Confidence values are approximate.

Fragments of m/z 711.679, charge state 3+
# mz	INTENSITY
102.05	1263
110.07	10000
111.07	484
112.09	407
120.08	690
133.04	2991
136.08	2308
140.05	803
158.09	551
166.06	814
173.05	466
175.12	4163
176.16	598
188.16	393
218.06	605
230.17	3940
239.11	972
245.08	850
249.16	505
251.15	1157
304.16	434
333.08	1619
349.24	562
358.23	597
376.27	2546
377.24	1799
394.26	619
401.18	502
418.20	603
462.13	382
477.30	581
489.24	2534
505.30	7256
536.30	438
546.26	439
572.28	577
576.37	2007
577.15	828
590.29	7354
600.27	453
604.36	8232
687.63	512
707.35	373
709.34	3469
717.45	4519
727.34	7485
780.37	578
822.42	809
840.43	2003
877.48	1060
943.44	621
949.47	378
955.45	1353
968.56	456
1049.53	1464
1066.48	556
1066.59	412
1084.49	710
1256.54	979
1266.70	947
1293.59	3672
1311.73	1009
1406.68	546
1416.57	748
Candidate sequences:
- [TMT6plex]-FQVIC[Carbamidomethyl]GDEDIHTANER (0.99)
PTMs: a TMT 6/10/11-plex tag on the N-terminus and carbamidomethylation on C5; Molecular formula: C87[13C]4H142N25[15N]O31S; Theoretical neutral mass: 2132.0160 Da; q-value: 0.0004; Protein match: Argininosuccinate lyase (NEMVEDRAFT_v1g172052, A7SM51); Measured neutral mass: 2132.015 Da; Order not fixed by the main ion series: none
Peak annotations:
102.05	imm E
110.07	imm H
111.07	imm H 13C
112.09	imm R-NH3
120.08	imm F
133.04	imm C(cam)
158.09	y1-NH3
173.05	int(GD)
175.12	y1
218.06	int(C[Carbamidomethyl]G)
230.17	whole tag
239.11	int(HT)
245.08	int(DE)
251.15	int(IH)
304.16	y2
333.08	int(C[Carbamidomethyl]GD)
349.24	a1
377.24	b1
401.18	y3-NH3
418.20	y3
462.13	int(C[Carbamidomethyl]GDE)
477.30	a2
489.24	y4
505.30	b2
572.28	y5-H2O
576.37	a3
590.29	y5
600.27	y10++
604.36	b3
709.34	y6-H2O
717.45	b4
727.34	y6
822.42	y7-H2O
840.43	y7
877.48	b5
955.45	y8
1049.53	b7
1066.48	y9-H2O
1084.49	y9
1256.54	y11
1293.59	b9
1406.68	b10
1416.57	y12

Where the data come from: The sample material stems from Nematostella vectensis. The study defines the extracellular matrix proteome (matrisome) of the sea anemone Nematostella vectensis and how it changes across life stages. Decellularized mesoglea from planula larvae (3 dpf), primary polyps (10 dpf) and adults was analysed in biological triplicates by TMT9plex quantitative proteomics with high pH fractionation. Sample conditions: material: decellularized mesoglea (extracellular matrix). The peptides result from digestion with trypsin. Recorded on Q Exactive.